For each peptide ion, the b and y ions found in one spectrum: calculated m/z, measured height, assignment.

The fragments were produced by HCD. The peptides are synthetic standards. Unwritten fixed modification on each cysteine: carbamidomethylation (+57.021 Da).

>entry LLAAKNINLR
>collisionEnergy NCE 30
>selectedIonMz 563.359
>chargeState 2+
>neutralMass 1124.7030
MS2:
175.119 | 15 y1
227.175 | 35 b2
288.203 | 6 y2
298.213 | 14 b3
379.238 | 10 y6^2
402.246 | 12 y3
414.756 | 18 y7^2
450.275 | 32 y8^2
506.817 | 15 y9^2
515.330 | 26 y4
757.468 | 26 y6
828.505 | 37 y7
899.542 | 100 y8
1012.626 | 6 y9

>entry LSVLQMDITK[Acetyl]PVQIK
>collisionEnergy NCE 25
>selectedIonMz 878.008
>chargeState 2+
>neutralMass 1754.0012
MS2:
147.113 | 6 y1
201.123 | 4 b2
260.197 | 9 y2
300.192 | 24 b3
388.255 | 12 y3
413.276 | 14 b4
487.324 | 2 y4
541.334 | 13 b5
584.377 | 100 y5
671.874 | 10 y11^2
672.375 | 13 b6
728.416 | 16 y12^2
754.482 | 30 y6
777.950 | 5 y13^2
787.402 | 14 b7
855.530 | 56 y7
900.486 | 11 b8
968.614 | 21 y8
1001.534 | 6 b9
1083.641 | 56 y9
1171.639 | 14 b10
1214.681 | 70 y10
1342.740 | 40 y11
1367.760 | 2 b12
1455.824 | 10 y12
1495.819 | 2 b13
1608.903 | 2 b14

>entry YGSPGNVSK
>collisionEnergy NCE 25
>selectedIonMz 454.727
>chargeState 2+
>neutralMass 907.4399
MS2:
147.113 | 3 y1
221.092 | 55 b2
234.145 | 8 y2
301.169 | 27 y6^2
308.124 | 42 b3
333.213 | 2 y3
344.685 | 32 y7^2
447.256 | 3 y4
504.278 | 10 y5
601.330 | 100 y6
675.310 | 2 b7
688.362 | 41 y7
745.384 | 52 y8

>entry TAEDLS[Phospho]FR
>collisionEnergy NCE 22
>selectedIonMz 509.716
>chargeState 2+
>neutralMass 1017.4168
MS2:
173.092 | 100 b2
175.119 | 7 y1
301.639 | 1 y4^2
302.135 | 19 b3
322.187 | 11 y2
417.162 | 9 b4
423.673 | 11 y6^2
459.192 | 10 y7^2
489.186 | 16 y3
530.246 | 4 b5
602.270 | 12 y4
717.297 | 39 y5
846.339 | 91 y6
917.376 | 13 y7